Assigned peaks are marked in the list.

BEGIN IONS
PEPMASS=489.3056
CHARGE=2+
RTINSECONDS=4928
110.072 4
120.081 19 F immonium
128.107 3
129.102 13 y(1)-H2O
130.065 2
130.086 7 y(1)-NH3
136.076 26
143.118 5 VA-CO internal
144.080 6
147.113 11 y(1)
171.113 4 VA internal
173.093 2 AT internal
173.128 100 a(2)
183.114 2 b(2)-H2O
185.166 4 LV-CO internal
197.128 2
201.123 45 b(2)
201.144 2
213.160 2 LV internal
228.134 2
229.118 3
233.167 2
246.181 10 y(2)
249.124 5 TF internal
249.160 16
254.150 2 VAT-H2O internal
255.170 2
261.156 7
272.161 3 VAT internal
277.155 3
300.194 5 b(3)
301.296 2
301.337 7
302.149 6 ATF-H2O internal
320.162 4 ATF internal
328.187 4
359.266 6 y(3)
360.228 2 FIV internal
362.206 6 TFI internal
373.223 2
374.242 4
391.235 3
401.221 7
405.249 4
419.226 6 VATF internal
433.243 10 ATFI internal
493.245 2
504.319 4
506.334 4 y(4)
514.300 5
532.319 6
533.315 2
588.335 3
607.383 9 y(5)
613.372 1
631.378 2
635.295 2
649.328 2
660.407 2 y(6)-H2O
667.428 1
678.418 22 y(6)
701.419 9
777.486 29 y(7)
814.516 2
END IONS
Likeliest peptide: SLVATFIVK
Probability correct: 99%
Calculated mass: 976.5957 Da
Error: +0.9 ppm
Matched intensity: 70%
Cleavages seen: 7 of 8
Source protein: Sister chromatid cohesion protein PDS5 homolog B (Pds5b, Q4VA53)
Location: 787-795
Precursor neutral mass: 976.597 Da

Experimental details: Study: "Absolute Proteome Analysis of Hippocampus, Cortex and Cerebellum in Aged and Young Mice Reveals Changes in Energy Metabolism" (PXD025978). organism=Mus musculus. The sample: strain: C57BL/10J; extract: SDS lysate, MED FASP LysC and trypsin digest. The proteins were cleaved with trypsin. Mass spectrometer Q Exactive HF, fragmentation HCD.